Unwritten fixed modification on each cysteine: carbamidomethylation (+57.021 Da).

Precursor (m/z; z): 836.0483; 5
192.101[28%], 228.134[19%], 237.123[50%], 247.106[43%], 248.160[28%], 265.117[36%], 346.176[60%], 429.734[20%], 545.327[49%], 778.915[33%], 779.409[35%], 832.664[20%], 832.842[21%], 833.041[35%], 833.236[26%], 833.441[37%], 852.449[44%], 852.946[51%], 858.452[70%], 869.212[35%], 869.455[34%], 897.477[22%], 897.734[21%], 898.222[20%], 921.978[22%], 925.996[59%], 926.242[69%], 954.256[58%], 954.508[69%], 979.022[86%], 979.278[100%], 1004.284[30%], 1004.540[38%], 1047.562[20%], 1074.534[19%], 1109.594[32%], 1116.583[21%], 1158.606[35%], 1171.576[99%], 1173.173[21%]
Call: YTVINLFGKTSYQFRVIAENKFGLSKPSEPSEPTVTK
Reliability: 0.90
Calculated monoisotopic mass: 4175.1943 Da; Precursor error: +2.6 ppm; Intensity explained: 41%; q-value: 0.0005; Taxon: Mus musculus; Residues the ladder does not order: Y1-T2, V3-K9, T10-K21, G23-K26, S28-E29, P30-E32, P33-V35, T36-K37
Assigned peaks:
a_2 237.123
b_2-H2O 247.106
y_2 248.160
b_2 265.117
b_3-H2O 346.176
y_8²⁺ 429.734
y_5 545.327
y_15²⁺ 778.915
b_7-H2O 833.441
y_16²⁺ 852.449
y_16²⁺ isotope 852.946
y_8 858.452
y_28³⁺ 1047.562
y_10 1074.534
y_11 1171.576

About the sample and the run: The sample under study is from Mus musculus. Experimental condition: material: tibialis anterior muscle (pooled); extract: diGly (K-ε-GG) ubiquitin remnant peptide enrichment. Cleavage enzyme: trypsin. MS instrument: Orbitrap Fusion Lumos | fragmentation: HCD.